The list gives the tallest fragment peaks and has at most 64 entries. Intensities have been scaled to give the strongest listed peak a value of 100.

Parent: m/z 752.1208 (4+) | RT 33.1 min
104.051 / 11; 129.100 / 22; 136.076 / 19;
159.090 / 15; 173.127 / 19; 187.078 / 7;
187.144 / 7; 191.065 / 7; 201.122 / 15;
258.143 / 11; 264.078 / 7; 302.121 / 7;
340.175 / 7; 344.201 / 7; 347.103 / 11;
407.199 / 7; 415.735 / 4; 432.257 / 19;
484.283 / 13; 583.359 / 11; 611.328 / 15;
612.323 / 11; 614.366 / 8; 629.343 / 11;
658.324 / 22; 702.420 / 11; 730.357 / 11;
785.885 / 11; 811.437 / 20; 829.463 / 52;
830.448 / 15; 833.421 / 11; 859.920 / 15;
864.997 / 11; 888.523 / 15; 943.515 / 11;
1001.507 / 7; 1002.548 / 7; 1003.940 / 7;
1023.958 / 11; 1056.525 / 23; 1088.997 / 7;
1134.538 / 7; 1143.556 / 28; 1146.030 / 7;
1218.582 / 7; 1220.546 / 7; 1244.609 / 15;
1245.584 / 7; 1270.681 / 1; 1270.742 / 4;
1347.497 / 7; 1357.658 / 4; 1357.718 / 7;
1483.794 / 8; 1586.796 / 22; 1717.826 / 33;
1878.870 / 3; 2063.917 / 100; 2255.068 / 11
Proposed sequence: TVKVWNTIGEC[Carbamidomethyl]MQTLTSHSDWVSAVR - strong
Mods: carbamidomethylation on C11; Precursor mass error: +0.2 ppm; Backbone bonds with an ion: 11 of 25; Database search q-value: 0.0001; Observed mass: 3004.454 Da
Peak labels:
104.051 / 11 Imm-M; 129.100 / 22 unknown; 136.076 / 19 unknown;
159.090 / 15 Imm-W; 173.127 / 19 a2; 187.078 / 7 unknown;
187.144 / 7 unknown; 191.065 / 7 unknown; 201.122 / 15 b2;
258.143 / 11 int. VSA; 264.078 / 7 unknown; 302.121 / 7 unknown;
340.175 / 7 unknown; 344.201 / 7 unknown; 347.103 / 11 int. GEC[Carbamidomethyl];
407.199 / 7 unknown; 415.735 / 4 unknown; 432.257 / 19 y4;
484.283 / 13 unknown; 583.359 / 11 unknown; 611.328 / 15 unknown;
612.323 / 11 unknown; 614.366 / 8 b5; 629.343 / 11 unknown;
658.324 / 22 unknown; 702.420 / 11 unknown; 730.357 / 11 unknown;
785.885 / 11 unknown; 811.437 / 20 b7-H2O; 829.463 / 52 b7;
830.448 / 15 unknown; 833.421 / 11 unknown; 859.920 / 15 unknown;
864.997 / 11 unknown; 888.523 / 15 unknown; 943.515 / 11 unknown;
1001.507 / 7 unknown; 1002.548 / 7 unknown; 1003.940 / 7 y17 2+;
1023.958 / 11 y18-NH3 2+; 1056.525 / 23 y9; 1088.997 / 7 y19 2+;
1134.538 / 7 unknown; 1143.556 / 28 y10; 1146.030 / 7 unknown;
1218.582 / 7 unknown; 1220.546 / 7 unknown; 1244.609 / 15 y11;
1245.584 / 7 unknown; 1270.681 / 1 unknown; 1270.742 / 4 unknown;
1347.497 / 7 unknown; 1357.658 / 4 b24-H2O 2+; 1357.718 / 7 unknown;
1483.794 / 8 unknown; 1586.796 / 22 y14; 1717.826 / 33 y15;
1878.870 / 3 unknown; 2063.917 / 100 y18; 2255.068 / 11 unknown

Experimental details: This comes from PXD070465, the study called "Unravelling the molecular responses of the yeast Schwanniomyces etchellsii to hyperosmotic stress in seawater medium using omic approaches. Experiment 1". Sample details: organism: Schwanniomyces etchellsii; strain: CECT 11406; material: yeast cells. The digesting enzyme was trypsin. The instrument in this experiment was TripleTOF 6600+.